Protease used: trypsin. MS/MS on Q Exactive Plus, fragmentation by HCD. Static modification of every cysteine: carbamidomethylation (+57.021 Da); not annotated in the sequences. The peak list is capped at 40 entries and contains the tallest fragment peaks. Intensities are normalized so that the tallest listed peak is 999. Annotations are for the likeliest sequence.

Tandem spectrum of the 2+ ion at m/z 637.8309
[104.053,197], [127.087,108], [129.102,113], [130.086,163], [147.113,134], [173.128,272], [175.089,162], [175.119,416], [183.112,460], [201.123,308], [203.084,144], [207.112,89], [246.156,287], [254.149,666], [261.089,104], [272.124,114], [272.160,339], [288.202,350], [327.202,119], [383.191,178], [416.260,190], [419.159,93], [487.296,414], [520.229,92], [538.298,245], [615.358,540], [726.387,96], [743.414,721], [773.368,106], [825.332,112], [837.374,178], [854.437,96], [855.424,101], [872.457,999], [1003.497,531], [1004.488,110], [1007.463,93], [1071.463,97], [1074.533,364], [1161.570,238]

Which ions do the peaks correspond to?
m/z 175.119: y1 +R
m/z 288.202: y2 +L
m/z 416.260: y3 +Q
m/z 487.296: y4 +A
m/z 615.358: y5 +Q
m/z 743.414: y6 +Q
m/z 872.457: y7 +E
m/z 1003.497: y8 +M
m/z 1074.533: y9 +A
m/z 1161.570: y10 +S
m/z 201.123: b2 +LS
m/z 272.160: b3 +A
m/z 726.387: y6-NH3
m/z 855.424: y7-NH3
m/z 183.112: b2-H2O
m/z 254.149: b3-H2O
m/z 173.128: a2
m/z 175.089: AM-CO internal
m/z 203.084: AM internal
m/z 261.089: ME internal
m/z 419.159: SAME internal
m/z 104.053: imm(M)

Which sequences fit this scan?
- LSAMEQQAQLR: very high

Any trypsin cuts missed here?
None.

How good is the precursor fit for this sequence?
The error is +1.9 ppm, given a calculated m/z of 637.8297.

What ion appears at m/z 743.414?
The signal at m/z 743.414 corresponds to y6, namely the last 6 residues (QQAQLR), charge 1+.

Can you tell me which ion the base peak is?
m/z 872.457: y7, the last 7 residues (EQQAQLR), charge 1+.